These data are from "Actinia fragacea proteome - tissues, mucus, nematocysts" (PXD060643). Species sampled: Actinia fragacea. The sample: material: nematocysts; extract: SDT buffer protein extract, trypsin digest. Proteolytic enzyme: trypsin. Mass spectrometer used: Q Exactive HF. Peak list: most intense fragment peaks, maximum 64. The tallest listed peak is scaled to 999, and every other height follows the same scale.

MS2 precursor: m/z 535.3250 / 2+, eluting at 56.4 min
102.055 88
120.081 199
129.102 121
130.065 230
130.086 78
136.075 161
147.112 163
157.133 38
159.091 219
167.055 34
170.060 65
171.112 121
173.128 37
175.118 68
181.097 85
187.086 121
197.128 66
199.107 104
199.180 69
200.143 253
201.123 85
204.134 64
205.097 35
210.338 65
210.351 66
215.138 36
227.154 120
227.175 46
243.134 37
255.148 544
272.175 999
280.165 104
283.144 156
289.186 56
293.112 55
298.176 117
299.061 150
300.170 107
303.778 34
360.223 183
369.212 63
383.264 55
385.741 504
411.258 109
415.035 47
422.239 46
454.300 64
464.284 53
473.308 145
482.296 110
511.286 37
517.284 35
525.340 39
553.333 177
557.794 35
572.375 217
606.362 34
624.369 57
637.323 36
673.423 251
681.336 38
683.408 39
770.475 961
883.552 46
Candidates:
1) WLPTVIAAAK | very strong
Matched intensity: 59%; Cleavages seen: 8 of 9; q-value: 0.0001; Protein: Ubiquitin-like modifier-activating enzyme ATG7 (LOC116286657, A0A6P8H049); Residues: 254-263; Precursor neutral mass: 1068.635 Da; Residues the ladder does not order: none
Explained peaks: 272.175: a2; 770.475: y8; 385.741: y8++; 673.423: y7; 159.091: imm(W); 572.375: y6; 360.223: y4; 553.333: int PTVIAA; 147.112: y1; 473.308: y5; 171.112: int PT-CO; 129.102: y1-H2O; 298.176: int PTV; 482.296: int PTVIA; 411.258: int LPTV; 300.170: b2; 199.107: int PT; 280.165: int PTV-H2O; 201.123: y2-NH3; 181.097: int PT-H2O; 130.086: y1-NH3; 289.186: y3; 883.552: y9